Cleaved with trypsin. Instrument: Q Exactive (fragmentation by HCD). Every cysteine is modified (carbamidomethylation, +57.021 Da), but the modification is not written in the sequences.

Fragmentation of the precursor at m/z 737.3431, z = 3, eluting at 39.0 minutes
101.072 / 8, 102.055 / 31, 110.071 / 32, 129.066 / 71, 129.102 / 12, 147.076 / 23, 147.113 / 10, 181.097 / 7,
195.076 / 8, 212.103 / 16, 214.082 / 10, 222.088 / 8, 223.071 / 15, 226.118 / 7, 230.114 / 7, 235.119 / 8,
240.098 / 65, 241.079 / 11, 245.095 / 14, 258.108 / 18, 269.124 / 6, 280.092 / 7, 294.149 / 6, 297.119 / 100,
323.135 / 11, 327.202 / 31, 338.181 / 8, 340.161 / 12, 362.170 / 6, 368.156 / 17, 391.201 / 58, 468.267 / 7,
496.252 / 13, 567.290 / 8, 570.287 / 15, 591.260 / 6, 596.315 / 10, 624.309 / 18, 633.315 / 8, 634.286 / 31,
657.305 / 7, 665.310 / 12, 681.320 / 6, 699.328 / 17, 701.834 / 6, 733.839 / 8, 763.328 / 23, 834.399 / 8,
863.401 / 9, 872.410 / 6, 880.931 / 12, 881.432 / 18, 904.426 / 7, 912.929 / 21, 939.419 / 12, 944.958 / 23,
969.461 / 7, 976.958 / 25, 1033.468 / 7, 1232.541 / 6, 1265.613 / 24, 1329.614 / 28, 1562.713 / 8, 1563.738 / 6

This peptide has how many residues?
It has 23 residues.

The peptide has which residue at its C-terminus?
Lysine, K.

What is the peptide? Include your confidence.
1. EQGAGTTVHPGAAGNVEGGEPM(ox)K (prob. 0.99)

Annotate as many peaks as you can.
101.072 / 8 immonium Q, 102.055 / 31 a1, 110.071 / 32 immonium H, 129.066 / 71 int(GA), 129.102 / 12 y1-H2O, 147.076 / 23 ?, 147.113 / 10 y1, 181.097 / 7 ?,
195.076 / 8 ?, 212.103 / 16 ?, 214.082 / 10 ?, 222.088 / 8 ?, 223.071 / 15 ?, 226.118 / 7 int(PGA), 230.114 / 7 a2, 235.119 / 8 int(HP),
240.098 / 65 b2-H2O, 241.079 / 11 b2-NH3, 245.095 / 14 int(PM(ox)), 258.108 / 18 b2, 269.124 / 6 ?, 280.092 / 7 ?, 294.149 / 6 y2, 297.119 / 100 b3-H2O,
323.135 / 11 ?, 327.202 / 31 y3-CH4SO, 338.181 / 8 int(TVH), 340.161 / 12 ?, 362.170 / 6 ?, 368.156 / 17 b4-H2O, 391.201 / 58 y3, 468.267 / 7 ?,
496.252 / 13 ?, 567.290 / 8 ?, 570.287 / 15 y6-CH4SO, 591.260 / 6 ?, 596.315 / 10 ?, 624.309 / 18 ?, 633.315 / 8 ?, 634.286 / 31 y6,
657.305 / 7 ?, 665.310 / 12 y14^2+, 681.320 / 6 ?, 699.328 / 17 y7-CH4SO, 701.834 / 6 y15-CH4SO^2+, 733.839 / 8 y15^2+, 763.328 / 23 y7, 834.399 / 8 ?,
863.401 / 9 b9-H2O, 872.410 / 6 ?, 880.931 / 12 y19-CH4SO^2+, 881.432 / 18 y19-CH4SO^2+ isotope, 904.426 / 7 ?, 912.929 / 21 y19^2+, 939.419 / 12 ?, 944.958 / 23 y21-CH4SO^2+,
969.461 / 7 y10-CH4SO, 976.958 / 25 y21^2+, 1033.468 / 7 y10, 1232.541 / 6 ?, 1265.613 / 24 y14-CH4SO, 1329.614 / 28 y14, 1562.713 / 8 ?, 1563.738 / 6 ?

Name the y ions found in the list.
y1, y2, y3, y6, y7, y10, y14, y15, y19 and y21.

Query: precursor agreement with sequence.
The computed m/z is 737.3429; the error is therefore +0.2 ppm.

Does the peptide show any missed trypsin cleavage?
It has none.

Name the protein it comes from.
OsmC-like protein (D9Q98_003110, A0A9D4YYP7), residues 303 to 325.